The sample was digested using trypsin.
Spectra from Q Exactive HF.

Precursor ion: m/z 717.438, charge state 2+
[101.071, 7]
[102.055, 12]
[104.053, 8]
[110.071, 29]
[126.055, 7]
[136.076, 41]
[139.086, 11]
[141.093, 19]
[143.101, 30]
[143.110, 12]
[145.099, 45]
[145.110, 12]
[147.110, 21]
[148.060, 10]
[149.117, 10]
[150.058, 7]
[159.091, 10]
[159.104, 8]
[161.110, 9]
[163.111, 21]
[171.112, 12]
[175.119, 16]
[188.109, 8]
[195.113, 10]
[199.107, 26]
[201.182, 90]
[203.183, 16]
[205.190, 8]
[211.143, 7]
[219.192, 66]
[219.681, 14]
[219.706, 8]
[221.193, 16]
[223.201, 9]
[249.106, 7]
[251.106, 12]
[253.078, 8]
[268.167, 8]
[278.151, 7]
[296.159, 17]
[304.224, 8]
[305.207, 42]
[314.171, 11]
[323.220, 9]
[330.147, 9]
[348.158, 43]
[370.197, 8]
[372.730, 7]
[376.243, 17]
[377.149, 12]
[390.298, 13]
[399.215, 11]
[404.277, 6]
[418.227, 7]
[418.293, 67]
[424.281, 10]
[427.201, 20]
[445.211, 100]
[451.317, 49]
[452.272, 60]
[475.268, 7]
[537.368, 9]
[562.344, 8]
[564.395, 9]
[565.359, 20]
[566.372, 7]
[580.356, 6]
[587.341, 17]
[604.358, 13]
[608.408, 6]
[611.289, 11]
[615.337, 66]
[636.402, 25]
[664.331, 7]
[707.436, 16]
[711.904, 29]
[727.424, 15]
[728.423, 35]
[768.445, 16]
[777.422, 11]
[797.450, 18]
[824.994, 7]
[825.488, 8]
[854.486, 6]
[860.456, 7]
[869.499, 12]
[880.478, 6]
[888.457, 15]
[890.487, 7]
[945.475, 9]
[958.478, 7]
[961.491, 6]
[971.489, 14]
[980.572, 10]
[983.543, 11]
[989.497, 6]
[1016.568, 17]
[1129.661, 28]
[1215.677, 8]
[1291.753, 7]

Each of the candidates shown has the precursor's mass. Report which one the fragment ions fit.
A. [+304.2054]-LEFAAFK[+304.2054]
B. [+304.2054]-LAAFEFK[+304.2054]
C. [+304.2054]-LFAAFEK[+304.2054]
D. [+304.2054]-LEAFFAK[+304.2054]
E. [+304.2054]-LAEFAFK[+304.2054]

Result: C, [+304.2054]-LFAAFEK[+304.2054]. Tally of matched b and y ions: 4 for A, 6 for B, 10 for C, 4 for D and 4 for E.

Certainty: very high, 98%
Peak identities:
y1 451.32
y2 580.36
y3 727.42
y5 869.50
y6 1016.57
b1 418.29
b2 565.36
b3 636.40
b4 707.44
b6 983.54
y2-H2O 562.34
a1 390.30
a2 537.37
a3 608.41
E immonium 102.06